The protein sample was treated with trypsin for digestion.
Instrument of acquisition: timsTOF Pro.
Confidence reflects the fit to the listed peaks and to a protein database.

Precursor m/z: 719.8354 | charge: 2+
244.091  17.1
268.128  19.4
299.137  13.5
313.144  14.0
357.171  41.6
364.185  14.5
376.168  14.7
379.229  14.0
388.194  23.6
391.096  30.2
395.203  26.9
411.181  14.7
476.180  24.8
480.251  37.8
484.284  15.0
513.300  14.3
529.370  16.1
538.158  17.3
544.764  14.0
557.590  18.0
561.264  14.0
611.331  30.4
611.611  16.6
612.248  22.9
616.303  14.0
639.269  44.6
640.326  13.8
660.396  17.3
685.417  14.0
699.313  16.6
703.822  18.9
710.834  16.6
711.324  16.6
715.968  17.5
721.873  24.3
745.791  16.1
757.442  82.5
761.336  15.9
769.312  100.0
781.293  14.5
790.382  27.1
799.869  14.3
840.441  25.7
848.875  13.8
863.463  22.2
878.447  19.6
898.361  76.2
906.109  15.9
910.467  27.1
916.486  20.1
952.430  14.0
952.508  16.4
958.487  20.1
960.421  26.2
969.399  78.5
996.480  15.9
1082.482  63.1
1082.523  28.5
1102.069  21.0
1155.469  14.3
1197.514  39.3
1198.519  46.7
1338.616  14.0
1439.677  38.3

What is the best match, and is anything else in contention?
LQDLAQMEDYGR
Confidence: firm

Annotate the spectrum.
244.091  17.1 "unknown"
268.128  19.4 "unknown"
299.137  13.5 "unknown"
313.144  14.0 "unknown"
357.171  41.6 "b3"
364.185  14.5 "unknown"
376.168  14.7 "unknown"
379.229  14.0 "unknown"
388.194  23.6 "unknown"
391.096  30.2 "unknown"
395.203  26.9 "y3"
411.181  14.7 "unknown"
476.180  24.8 "unknown"
480.251  37.8 "unknown"
484.284  15.0 "unknown"
513.300  14.3 "unknown"
529.370  16.1 "unknown"
538.158  17.3 "unknown"
544.764  14.0 "unknown"
557.590  18.0 "unknown"
561.264  14.0 "unknown"
611.331  30.4 "unknown"
611.611  16.6 "unknown"
612.248  22.9 "unknown"
616.303  14.0 "unknown"
639.269  44.6 "y5"
640.326  13.8 "unknown"
660.396  17.3 "unknown"
685.417  14.0 "unknown"
699.313  16.6 "unknown"
703.822  18.9 "unknown"
710.834  16.6 "precursor-H2O^2"
711.324  16.6 "precursor-NH3^2"
715.968  17.5 "unknown"
721.873  24.3 "unknown"
745.791  16.1 "unknown"
757.442  82.5 "unknown"
761.336  15.9 "unknown"
769.312  100.0 "unknown"
781.293  14.5 "unknown"
790.382  27.1 "unknown"
799.869  14.3 "unknown"
840.441  25.7 "unknown"
848.875  13.8 "unknown"
863.463  22.2 "unknown"
878.447  19.6 "unknown"
898.361  76.2 "y7"
906.109  15.9 "unknown"
910.467  27.1 "unknown"
916.486  20.1 "unknown"
952.430  14.0 "unknown"
952.508  16.4 "unknown"
958.487  20.1 "unknown"
960.421  26.2 "unknown"
969.399  78.5 "y8"
996.480  15.9 "unknown"
1082.482  63.1 "y9"
1082.523  28.5 "unknown"
1102.069  21.0 "unknown"
1155.469  14.3 "unknown"
1197.514  39.3 "y10"
1198.519  46.7 "y10 M+1"
1338.616  14.0 "unknown"
1439.677  38.3 "unknown"

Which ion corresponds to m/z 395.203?
m/z 395.203 represents y3, namely the last 3 residues (YGR), charge 1+.